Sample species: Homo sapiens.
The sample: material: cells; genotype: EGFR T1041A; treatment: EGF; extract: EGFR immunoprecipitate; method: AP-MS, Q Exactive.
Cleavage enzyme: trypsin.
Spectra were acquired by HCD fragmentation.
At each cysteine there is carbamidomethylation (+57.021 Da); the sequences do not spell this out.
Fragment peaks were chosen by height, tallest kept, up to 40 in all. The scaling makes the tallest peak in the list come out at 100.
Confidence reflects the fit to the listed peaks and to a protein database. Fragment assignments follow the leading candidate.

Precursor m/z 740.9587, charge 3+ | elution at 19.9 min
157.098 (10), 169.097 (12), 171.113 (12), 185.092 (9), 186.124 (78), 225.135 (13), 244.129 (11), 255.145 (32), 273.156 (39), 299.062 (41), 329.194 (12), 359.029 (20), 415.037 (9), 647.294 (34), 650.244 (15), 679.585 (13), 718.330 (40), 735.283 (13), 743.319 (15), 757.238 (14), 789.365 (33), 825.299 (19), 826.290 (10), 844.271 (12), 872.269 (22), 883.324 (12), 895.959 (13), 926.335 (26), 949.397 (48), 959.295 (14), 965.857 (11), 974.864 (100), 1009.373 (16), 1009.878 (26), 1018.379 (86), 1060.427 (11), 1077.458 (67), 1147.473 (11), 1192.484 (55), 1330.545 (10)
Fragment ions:
m/z 974.86: y17++
m/z 1018.38: y18++
m/z 186.12: b2
m/z 1077.46: y10
m/z 1192.48: y11
m/z 949.40: y9
m/z 718.33: y7
m/z 273.16: b3
m/z 647.29: y6
m/z 789.37: y8
m/z 255.15: b3-H2O
m/z 926.34: y16++
m/z 1009.88: y18-H2O++ M+1
m/z 825.30: y14++
m/z 1009.37: y18-H2O++
m/z 650.24: y17+++
m/z 757.24: int. PSDCCH
m/z 735.28: precursor-NH3+++
m/z 169.10: b2-NH3
m/z 329.19: y3
m/z 965.86: y17-H2O++
m/z 1060.43: y10-NH3
m/z 157.10: int. SP-CO
m/z 185.09: int. SP
Proposed peptide: GKSPSDCCHN[Deamidated]QCAAGCTGPR
Confidence: very likely, 85%
Close rivals: GKSPSDCCHNQ[Deamidated]CAAGCTGPR - long shot, 10%
PTMs: deamidation on N10
Formula: C83H133N31O33S4
Matched intensity: 77%
Protein: Epidermal growth factor receptor (EGFR, P00533)
Location: 225-244
Order not shown by the fragments: G1-K2, S5-D6, C7-H9, G15-T17, G18-R20